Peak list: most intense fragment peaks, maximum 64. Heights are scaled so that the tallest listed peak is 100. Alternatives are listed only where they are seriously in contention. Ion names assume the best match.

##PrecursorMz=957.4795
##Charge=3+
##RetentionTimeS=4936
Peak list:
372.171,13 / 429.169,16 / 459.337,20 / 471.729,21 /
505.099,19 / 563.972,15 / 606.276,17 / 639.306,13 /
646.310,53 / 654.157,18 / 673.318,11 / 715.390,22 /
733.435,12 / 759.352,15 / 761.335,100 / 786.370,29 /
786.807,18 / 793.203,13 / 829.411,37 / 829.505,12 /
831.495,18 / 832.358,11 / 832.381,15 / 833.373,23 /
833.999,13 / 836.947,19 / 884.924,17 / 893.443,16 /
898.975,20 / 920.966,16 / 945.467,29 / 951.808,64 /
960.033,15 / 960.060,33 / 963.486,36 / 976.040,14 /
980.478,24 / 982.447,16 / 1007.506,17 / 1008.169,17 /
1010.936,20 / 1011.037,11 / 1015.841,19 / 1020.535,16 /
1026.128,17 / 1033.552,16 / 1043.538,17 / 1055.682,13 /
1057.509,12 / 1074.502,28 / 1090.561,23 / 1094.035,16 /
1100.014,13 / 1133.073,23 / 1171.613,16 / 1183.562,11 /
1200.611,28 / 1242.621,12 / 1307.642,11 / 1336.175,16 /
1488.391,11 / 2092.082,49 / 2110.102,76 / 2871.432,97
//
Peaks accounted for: 646.310 y6 | 761.335 y7 +D | 832.381 y8 +A | 945.467 y9 +I | 1074.502 y10 +E | 786.370 b8 | 898.975 b17++ | 963.486 b18++ +E | 2110.102 b20 +IA | 372.171 y7-H2O++ | 639.306 b7-H2O | 982.447 b10-H2O | 1011.037 b19-H2O++ | 2092.082 b20-H2O | 951.808 p-NH3+++
Putative peptide: SLGNGDLEDVKALIEELEIADPETGSR - 60% or another sequence or form - 40%

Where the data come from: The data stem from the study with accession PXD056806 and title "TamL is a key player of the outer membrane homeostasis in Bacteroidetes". Species: Flavobacterium johnsoniae. Recorded for this sample: medium: CYE medium. Proteins were subjected to digestion with trypsin. Acquisition instrument: timsTOF Pro.